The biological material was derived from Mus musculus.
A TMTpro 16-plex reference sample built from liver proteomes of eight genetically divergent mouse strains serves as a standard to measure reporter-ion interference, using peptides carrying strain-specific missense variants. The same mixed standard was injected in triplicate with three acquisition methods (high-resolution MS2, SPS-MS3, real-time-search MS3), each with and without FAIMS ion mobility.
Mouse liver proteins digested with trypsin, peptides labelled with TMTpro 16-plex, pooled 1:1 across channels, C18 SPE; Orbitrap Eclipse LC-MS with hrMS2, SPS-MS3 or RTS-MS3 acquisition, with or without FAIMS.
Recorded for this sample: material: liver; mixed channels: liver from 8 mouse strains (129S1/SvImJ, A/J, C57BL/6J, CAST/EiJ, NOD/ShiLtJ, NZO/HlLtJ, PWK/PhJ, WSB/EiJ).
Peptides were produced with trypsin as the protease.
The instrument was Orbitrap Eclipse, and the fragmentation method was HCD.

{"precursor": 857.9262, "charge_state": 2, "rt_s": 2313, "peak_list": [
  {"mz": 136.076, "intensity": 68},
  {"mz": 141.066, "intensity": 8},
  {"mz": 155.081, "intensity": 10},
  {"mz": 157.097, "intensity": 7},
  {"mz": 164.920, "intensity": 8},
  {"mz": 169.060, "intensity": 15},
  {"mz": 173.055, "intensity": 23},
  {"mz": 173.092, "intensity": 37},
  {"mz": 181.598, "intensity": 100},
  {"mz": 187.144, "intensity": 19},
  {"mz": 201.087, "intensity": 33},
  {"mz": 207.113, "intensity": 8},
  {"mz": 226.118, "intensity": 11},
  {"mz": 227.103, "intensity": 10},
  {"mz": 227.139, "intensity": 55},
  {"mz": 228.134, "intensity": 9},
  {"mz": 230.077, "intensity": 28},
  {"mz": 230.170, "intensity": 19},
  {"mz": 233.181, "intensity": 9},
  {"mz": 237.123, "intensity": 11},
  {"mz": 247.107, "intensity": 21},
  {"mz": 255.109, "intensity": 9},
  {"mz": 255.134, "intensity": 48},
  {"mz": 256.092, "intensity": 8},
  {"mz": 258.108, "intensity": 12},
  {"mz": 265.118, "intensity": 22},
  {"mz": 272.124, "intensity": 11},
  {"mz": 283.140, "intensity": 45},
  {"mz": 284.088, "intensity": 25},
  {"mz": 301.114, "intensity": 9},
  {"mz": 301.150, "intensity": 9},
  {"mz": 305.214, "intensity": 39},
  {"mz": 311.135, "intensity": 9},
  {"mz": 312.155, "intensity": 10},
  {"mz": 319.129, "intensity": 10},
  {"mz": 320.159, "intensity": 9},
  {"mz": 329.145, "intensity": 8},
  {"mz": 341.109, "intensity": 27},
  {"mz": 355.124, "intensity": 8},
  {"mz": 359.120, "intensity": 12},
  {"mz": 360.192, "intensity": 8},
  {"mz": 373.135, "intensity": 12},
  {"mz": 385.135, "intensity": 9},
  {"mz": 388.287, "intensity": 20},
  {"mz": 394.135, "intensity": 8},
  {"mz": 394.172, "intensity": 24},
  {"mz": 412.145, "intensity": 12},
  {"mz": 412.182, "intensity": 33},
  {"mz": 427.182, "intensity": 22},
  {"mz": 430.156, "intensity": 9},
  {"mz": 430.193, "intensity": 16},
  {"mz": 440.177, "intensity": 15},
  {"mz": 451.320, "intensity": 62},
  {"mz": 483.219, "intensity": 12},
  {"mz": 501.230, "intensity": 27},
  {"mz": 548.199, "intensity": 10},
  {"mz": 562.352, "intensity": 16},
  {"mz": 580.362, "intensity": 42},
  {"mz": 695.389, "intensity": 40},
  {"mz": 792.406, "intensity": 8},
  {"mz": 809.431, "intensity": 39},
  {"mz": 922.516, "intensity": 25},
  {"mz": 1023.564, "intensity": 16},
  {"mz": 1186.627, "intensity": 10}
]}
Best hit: AEGDGVYTLNDEK(+304.21) [99%]
PTMs: a TMTpro tag on K13
Molecular formula: C67[13C]7H116N16[15N]2O28
Matched intensity: 44%
Backbone bonds with an ion: 11 of 12
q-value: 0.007
From protein: Haptoglobin (Hp, Q61646)
Protein positions: 60-72
Organism: Mus musculus
Observed mass: 1713.838 Da
Order not shown by the fragments: A1-E2
Peak identities:
- 136.076: imm(Y)
- 173.092: a2
- 201.087: b2
- 230.077: int. GDG
- 258.108: b3
- 272.124: int. DGV
- 305.214: cleaved tag
- 320.159: int. GVY
- 329.145: int. GDGV
- 341.109: int. NDE-H2O
- 355.124: b4-H2O
- 359.120: int. NDE
- 373.135: b4
- 412.145: b5-H2O
- 430.156: b5
- 451.320: y1
- 562.352: y2-H2O
- 580.362: y2
- 695.389: y3
- 792.406: y4-NH3
- 809.431: y4
- 922.516: y5
- 1023.564: y6
- 1186.627: y7